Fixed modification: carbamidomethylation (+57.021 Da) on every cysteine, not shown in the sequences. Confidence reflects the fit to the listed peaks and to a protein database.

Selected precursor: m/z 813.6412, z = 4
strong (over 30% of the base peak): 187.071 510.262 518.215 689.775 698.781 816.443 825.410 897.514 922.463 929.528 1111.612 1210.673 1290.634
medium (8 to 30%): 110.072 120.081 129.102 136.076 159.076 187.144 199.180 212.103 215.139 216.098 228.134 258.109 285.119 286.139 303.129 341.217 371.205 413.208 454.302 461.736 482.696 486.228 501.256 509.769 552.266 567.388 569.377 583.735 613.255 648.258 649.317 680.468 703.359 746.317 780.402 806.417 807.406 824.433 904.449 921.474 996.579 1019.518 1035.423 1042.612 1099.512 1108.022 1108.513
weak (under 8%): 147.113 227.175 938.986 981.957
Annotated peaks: immonium H (110.072); y1-H2O (129.102); y1 (147.113); a2 (159.076); b2 (187.071); int. ASG (216.098); b3 (258.109); y3 (371.205); y7++ (413.208); y8++ (461.736); y4 (486.228); y9-H2O++ (501.256); y9++ (510.262); int. PPLEN[+0.9840] (552.266); b7 (613.255); int. PPPLEN[+0.9840] (649.317); y7-H2O (807.406); y7 (825.410); y8-H2O (904.449); y8 (922.463); y9 (1019.518); b21-H2O++ (1108.022); b21-NH3++ (1108.513); y12 (1290.634)
Likeliest peptide: GEASGPNPWNATTLEWHLPSSPPPLEN[+0.9840]HSK (prob. 0.90)
Mods: deamidation on N27
Chemical formula: C145H211N39O47
Monoisotopic mass: 3250.5320 Da
Precursor mass error: +1.1 ppm
Bond coverage: 10 of 29
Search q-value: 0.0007
Neutral mass: 3250.536 Da
Residues the ladder does not order: G1-E2, S4-N7, P8-L18, P19-S21, P24-E26, H28-S29

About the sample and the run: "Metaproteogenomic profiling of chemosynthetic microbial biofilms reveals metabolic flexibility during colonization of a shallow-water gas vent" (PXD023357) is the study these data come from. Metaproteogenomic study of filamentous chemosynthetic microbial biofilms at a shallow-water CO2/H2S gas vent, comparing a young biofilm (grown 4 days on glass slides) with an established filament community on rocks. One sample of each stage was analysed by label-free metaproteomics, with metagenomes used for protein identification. Conditions of this sample: organism: microbial mat metagenome (Epsilon- and Gammaproteobacteria); material: filamentous microbial biofilm; setting: shallow-water marine gas vent, about 3 m depth; extract: total protein, Laemmli buffer and urea, in-gel trypsin digest; method: label-free nanoLC-MS/MS, C18, Q Exactive HF, data-dependent acquisition. Protein digestion was performed with trypsin.